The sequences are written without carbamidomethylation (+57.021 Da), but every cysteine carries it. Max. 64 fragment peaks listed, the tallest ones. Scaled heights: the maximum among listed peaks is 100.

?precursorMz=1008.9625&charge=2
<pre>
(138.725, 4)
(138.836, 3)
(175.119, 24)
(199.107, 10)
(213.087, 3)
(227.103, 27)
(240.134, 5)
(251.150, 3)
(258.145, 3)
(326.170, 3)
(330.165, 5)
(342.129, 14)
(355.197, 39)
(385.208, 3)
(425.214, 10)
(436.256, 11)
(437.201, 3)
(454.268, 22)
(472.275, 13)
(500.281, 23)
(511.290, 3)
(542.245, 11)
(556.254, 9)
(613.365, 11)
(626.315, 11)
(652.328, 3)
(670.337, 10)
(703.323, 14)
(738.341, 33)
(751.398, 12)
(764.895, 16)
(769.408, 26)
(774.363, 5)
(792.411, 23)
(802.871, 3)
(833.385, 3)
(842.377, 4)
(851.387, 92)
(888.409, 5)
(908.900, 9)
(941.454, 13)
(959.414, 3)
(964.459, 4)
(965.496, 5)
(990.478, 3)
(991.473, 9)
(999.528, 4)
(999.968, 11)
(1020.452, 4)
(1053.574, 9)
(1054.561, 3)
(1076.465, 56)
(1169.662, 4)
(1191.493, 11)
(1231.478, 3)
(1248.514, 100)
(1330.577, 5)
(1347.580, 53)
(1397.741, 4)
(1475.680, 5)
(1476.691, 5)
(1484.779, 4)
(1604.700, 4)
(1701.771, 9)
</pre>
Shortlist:
* VTDPEKVGDGMNAFMSYR (very strong, 99%)
Modifications: none
Molecular formula: C86H133N23O29S2
Theoretical neutral mass: 2015.9081 Da
Precursor mass error: +1.2 ppm
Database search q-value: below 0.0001
Protein: Sorting nexin-2 (NEMVEDRAFT_v1g134716, A7SW17)
Organism: Nematostella vectensis
Ions assigned:
175.12 y1
425.21 y3
556.25 y4
703.32 y5
774.36 y6
888.41 y7
1076.47 y9
1191.49 y10
1248.51 y11
1347.58 y12
1475.68 y13
738.34 y13++
802.87 y14++
1701.77 y15
851.39 y15++
908.90 y16++
542.25 b5
670.34 b6
769.41 b7
941.45 b9
1231.48 y11-NH3
842.38 y15-H2O++
652.33 b6-H2O
751.40 b7-H2O
199.11 internal-PE-CO
213.09 internal-DP
227.10 internal-PE
240.13 internal-EK-H2O
258.15 internal-EK
342.13 internal-DPE
355.20 internal-PEK
454.27 internal-PEKV
511.29 internal-PEKVG
626.32 internal-PEKVGD
1476.69 y13 M+1

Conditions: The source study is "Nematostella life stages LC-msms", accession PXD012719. Sampled organism(s): Nematostella vectensis. The protease here was trypsin. Acquisition: HCD on Q Exactive.